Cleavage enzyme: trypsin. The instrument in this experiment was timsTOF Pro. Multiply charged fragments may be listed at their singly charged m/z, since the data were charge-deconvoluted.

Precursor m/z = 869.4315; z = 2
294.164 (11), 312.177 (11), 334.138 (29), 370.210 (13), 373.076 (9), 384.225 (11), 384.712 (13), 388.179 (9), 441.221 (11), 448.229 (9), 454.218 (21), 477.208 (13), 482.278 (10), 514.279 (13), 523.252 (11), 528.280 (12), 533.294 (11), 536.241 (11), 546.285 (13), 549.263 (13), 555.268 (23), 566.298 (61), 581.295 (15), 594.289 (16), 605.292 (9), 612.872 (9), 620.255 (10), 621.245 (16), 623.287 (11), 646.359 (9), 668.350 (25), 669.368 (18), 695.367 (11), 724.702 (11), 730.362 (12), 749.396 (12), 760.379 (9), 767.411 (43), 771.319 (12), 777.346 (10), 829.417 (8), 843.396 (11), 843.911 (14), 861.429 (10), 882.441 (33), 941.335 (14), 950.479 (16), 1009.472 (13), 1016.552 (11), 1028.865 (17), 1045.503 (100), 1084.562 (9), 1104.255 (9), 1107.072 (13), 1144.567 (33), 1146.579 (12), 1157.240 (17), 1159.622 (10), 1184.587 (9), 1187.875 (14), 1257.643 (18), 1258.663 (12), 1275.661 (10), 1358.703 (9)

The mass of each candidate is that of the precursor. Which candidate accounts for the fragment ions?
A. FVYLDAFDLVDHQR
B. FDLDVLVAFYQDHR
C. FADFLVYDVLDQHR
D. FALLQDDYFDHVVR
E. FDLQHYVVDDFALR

FADFLVYDVLDQHR, choice C. Tally of matched b and y ions: 3 for A, 2 for B, 12 for C, 1 for D and 0 for E.

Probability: 0.99
What each peak is:
* 294.164 = y2-H2O
* 312.177 = y2
* 334.138 = b3
* 523.252 = y8(2+)
* 555.268 = y4
* 566.298 = a5
* 594.289 = b5
* 668.350 = y5
* 749.396 = y6-H2O
* 760.379 = y12(2+)
* 767.411 = y6
* 882.441 = y7
* 1045.503 = y8
* 1144.567 = y9
* 1257.643 = y10